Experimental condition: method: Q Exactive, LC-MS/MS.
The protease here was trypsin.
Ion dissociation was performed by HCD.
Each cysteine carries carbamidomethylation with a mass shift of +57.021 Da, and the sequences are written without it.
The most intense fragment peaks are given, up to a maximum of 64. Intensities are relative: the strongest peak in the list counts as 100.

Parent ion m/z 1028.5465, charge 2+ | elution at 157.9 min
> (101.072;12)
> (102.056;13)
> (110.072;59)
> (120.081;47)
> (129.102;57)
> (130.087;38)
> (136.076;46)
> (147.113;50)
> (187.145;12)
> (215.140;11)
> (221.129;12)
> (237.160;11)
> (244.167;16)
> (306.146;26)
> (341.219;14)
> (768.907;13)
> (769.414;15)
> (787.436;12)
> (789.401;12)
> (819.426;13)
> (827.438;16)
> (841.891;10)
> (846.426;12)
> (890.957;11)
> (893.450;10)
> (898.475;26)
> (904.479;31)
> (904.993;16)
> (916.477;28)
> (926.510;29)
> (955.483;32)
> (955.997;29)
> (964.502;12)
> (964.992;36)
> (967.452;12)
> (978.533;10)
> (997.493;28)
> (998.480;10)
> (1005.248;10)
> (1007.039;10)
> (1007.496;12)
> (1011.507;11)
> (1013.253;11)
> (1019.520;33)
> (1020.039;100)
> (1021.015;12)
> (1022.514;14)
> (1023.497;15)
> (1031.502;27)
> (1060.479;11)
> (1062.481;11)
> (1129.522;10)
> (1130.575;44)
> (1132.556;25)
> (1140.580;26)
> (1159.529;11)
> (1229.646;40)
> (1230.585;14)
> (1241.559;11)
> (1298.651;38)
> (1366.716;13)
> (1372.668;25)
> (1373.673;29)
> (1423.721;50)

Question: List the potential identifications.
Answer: TFGLTLGHVVDEIQRNEK
Estimated confidence: very strong

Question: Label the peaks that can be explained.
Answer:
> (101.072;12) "immonium Q"
> (102.056;13) "immonium E"
> (110.072;59) "immonium H"
> (120.081;47) "immonium F"
> (129.102;57) "y1-H2O"
> (130.087;38) "y1-NH3"
> (136.076;46) "n/a"
> (147.113;50) "y1"
> (187.145;12) "int(LT-CO)"
> (215.140;11) "int(LT)"
> (221.129;12) "a2"
> (237.160;11) "n/a"
> (244.167;16) "n/a"
> (306.146;26) "b3"
> (341.219;14) "n/a"
> (768.907;13) "y13++"
> (769.414;15) "y6-H2O"
> (787.436;12) "y6"
> (789.401;12) "n/a"
> (819.426;13) "y14++"
> (827.438;16) "b8"
> (841.891;10) "n/a"
> (846.426;12) "n/a"
> (890.957;11) "b16++"
> (893.450;10) "n/a"
> (898.475;26) "y7-H2O"
> (904.479;31) "y16++"
> (904.993;16) "n/a"
> (916.477;28) "y7"
> (926.510;29) "b9"
> (955.483;32) "b17++"
> (955.997;29) "n/a"
> (964.502;12) "n/a"
> (964.992;36) "n/a"
> (967.452;12) "n/a"
> (978.533;10) "n/a"
> (997.493;28) "n/a"
> (998.480;10) "n/a"
> (1005.248;10) "n/a"
> (1007.039;10) "n/a"
> (1007.496;12) "n/a"
> (1011.507;11) "n/a"
> (1013.253;11) "n/a"
> (1019.520;33) "precursor-H2O++"
> (1020.039;100) "precursor-NH3++"
> (1021.015;12) "n/a"
> (1022.514;14) "n/a"
> (1023.497;15) "n/a"
> (1031.502;27) "y8"
> (1060.479;11) "n/a"
> (1062.481;11) "n/a"
> (1129.522;10) "n/a"
> (1130.575;44) "y9"
> (1132.556;25) "n/a"
> (1140.580;26) "b11"
> (1159.529;11) "n/a"
> (1229.646;40) "y10"
> (1230.585;14) "n/a"
> (1241.559;11) "n/a"
> (1298.651;38) "n/a"
> (1366.716;13) "y11"
> (1372.668;25) "n/a"
> (1373.673;29) "n/a"
> (1423.721;50) "y12"